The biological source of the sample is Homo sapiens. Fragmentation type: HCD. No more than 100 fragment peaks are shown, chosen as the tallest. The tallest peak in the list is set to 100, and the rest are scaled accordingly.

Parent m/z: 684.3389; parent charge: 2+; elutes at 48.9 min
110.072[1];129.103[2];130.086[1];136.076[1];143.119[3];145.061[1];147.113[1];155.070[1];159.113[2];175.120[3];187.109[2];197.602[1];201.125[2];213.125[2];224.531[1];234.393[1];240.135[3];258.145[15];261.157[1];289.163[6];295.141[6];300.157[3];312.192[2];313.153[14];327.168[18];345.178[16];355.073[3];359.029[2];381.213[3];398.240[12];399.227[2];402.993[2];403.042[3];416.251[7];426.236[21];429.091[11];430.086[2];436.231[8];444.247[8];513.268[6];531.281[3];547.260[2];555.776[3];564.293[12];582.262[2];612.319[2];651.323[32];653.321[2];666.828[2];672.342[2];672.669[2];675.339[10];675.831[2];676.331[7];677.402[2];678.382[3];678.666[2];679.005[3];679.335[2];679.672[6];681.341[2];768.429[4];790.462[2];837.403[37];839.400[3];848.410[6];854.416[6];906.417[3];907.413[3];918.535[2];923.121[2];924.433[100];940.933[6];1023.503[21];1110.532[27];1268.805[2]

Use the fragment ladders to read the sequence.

In neutral form, the 2+ precursor at m/z 684.3389 has a mass of 1366.663 Da.

y series from the C-terminal end, starting value H2O + H+ (19.018):
y1 175.120: +156.102 = R
y2 289.163: +114.043 = N
y3 436.231: +147.068 = F
y4 564.293: +128.062 = Q
y5 651.323: +87.030 = S
y6 837.403: +186.080 = W
y7 924.433: +87.030 = S
y8 1023.503: +99.070 = V
y9 1110.532: +87.029 = S
From the last y ion to the whole peptide (MH+): 257.14 = possibly E + K, or R + T (order not shown)

Take a proton (1.007) as the start and read the b series from the N-terminus:
b2 145.061: +144.054 = possibly G + S (order not shown)
b3 258.145: +113.084 = L/I
b4 345.178: +87.033 = S
b5 444.247: +99.069 = V
b6 531.281: +87.034 = S

Together the steps give [gap 144.054]LSVSWSQFNR, with each open stretch written as its mass. I and L are not distinguished.

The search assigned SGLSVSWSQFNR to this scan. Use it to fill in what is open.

144.054: SG, 144.053 by calculation
Calculated mass 1366.663 Da; observed 1366.663 Da.

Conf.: 0.99
Assigned peaks: b2 at 145.061, int. SV-28 at 159.113, y1 at 175.120, int. SV at 187.109, int. LS at 201.125, b3-18 at 240.135, b3 at 258.145, y2 at 289.163, b4-18 at 327.168, b4 at 345.178, a5 at 416.251, b5-18 at 426.236, y3 at 436.231, b5 at 444.247, b6-18 at 513.268, b6 at 531.281, y4-17 at 547.260, y9^2 at 555.776, y4 at 564.293, y10^2 at 612.319, y5 at 651.323, parent-18^2 at 675.339, parent-17^2 at 675.831, y6 at 837.403, y7-18 at 906.417, y7-17 at 907.413, y7 at 924.433, y8 at 1023.503, y9 at 1110.532